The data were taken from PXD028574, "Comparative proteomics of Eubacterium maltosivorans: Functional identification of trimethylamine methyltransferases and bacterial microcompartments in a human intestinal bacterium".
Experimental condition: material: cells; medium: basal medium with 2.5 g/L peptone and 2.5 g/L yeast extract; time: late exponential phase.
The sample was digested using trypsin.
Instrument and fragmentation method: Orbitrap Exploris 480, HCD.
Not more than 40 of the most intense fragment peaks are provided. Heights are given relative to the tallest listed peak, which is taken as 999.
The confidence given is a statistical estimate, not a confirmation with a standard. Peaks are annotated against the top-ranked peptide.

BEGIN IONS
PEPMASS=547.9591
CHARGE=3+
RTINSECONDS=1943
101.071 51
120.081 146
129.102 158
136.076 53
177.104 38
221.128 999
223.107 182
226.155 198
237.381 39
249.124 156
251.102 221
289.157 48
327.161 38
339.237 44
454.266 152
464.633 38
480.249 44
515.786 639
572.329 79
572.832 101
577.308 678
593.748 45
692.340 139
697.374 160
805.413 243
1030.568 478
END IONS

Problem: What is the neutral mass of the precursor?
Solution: The calculation (m/z − 1.00728) × 3 returns 1640.855 Da.

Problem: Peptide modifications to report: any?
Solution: No.

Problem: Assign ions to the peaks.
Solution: y4 (480.249) | y5 (577.308) | y5++ (289.157) | y6 (692.340) | y7 (805.413) | y9 (1030.568) | y9++ (515.786) | y10++ (572.329) | y12++ (697.374) | b2 (249.124) | a2 (221.128) | int(SY-CO) (223.107) | int(PK) (226.155) | int(SY) (251.102) | int(IPK) (339.237) | int(PKLD) (454.266) | imm F (120.081) | imm Y (136.076) | y10++ isotope (572.832)

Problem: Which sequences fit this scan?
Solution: TFSYIPKLDPASFR, very strong, 99%

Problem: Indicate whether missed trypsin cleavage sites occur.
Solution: 1, namely after K7.

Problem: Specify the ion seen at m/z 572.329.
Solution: m/z 572.329 corresponds to y10++, i.e. the last 10 residues (IPKLDPASFR), charge 2+.

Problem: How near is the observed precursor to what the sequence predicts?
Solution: The mass error is -0.5 ppm, as the calculated m/z is 547.9594.